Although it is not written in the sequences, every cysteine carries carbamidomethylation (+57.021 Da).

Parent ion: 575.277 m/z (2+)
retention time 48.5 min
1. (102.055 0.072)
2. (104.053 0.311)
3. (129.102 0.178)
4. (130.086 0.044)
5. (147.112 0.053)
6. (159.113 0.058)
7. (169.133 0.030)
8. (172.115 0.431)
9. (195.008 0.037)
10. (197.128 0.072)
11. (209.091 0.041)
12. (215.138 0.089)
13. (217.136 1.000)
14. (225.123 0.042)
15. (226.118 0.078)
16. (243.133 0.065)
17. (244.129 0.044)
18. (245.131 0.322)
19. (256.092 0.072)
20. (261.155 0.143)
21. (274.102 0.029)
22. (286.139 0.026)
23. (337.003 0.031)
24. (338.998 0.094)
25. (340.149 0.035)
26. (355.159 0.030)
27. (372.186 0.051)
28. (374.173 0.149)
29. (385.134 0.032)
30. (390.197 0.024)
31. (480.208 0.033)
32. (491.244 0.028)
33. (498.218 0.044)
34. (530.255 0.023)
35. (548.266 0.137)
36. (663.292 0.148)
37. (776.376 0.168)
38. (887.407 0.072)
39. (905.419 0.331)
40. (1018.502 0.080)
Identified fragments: 102.06 (E immonium), 104.05 (M immonium), 129.10 (y1-H2O), 130.09 (y1-NH3), 147.11 (y1), 215.14 (int. LE-CO), 217.14 (a2), 225.12 (int. LE-H2O), 243.13 (int. LE), 244.13 (y2-NH3), 245.13 (b2), 256.09 (int. DGT-H2O), 261.16 (y2), 274.10 (int. DGT), 286.14 (int. LDG), 372.19 (y3-H2O), 374.17 (b3), 390.20 (y3), 491.24 (y4), 530.26 (y5-H2O), 548.27 (y5), 663.29 (y6), 776.38 (y7), 887.41 (y8-H2O), 905.42 (y8), 1018.50 (y9)
Possible identities:
  MLELDGTENK (0.60)
  MIELDGTENK (0.40)

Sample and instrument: Enzyme: trypsin. Fragment spectra were generated by HCD and measured on Q Exactive.